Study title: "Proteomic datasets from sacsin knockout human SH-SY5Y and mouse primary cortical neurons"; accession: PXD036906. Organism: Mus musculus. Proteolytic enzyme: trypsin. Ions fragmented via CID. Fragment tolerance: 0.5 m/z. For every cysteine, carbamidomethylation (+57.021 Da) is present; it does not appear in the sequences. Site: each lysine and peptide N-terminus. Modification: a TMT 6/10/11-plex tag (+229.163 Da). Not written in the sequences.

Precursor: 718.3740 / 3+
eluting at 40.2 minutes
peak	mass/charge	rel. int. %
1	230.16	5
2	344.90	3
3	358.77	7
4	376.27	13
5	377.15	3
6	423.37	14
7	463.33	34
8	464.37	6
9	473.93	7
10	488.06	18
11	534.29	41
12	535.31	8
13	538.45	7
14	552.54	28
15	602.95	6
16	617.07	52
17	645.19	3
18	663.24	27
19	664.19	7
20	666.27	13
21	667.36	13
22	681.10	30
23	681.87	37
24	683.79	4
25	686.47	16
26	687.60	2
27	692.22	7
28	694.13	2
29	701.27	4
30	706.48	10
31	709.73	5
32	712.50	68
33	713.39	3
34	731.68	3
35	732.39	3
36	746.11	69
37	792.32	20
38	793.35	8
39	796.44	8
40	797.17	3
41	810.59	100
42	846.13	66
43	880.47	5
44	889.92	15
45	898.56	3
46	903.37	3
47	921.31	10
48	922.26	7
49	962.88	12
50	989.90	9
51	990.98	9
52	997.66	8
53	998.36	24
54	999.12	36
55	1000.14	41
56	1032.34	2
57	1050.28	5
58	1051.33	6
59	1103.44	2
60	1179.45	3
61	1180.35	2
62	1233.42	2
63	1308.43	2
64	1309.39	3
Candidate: KEEEEEEEEASK - firm
Molecular formula: C82[13C]12H152N17[15N]3O36
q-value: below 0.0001
Protein: Alpha-internexin (Ina, P46660)
Protein's organism: Mus musculus
Fragment ions: 376.27 is y1, 463.33 is y2, 534.29 is y3, 663.24 is y4, 792.32 is y5, 921.31 is y6, 1050.28 is y7, 1179.45 is y8, 1308.43 is y9, 358.77 is b2 2+, 423.37 is b3 2+, 488.06 is b4 2+, 1103.44 is b5, 552.54 is b5 2+, 617.07 is b6 2+, 681.10 is b7 2+, 746.11 is b8 2+, 810.59 is b9 2+, 846.13 is b10 2+, 889.92 is b11 2+, 903.37 is y6-H2O, 880.47 is b11-H2O 2+, 712.50 is precursor-H2O 3+, 377.15 is y1 isotope, 464.37 is y2 isotope, 535.31 is y3 isotope, 664.19 is y4 isotope, 793.35 is y5 isotope, 922.26 is y6 isotope, 1180.35 is y8 isotope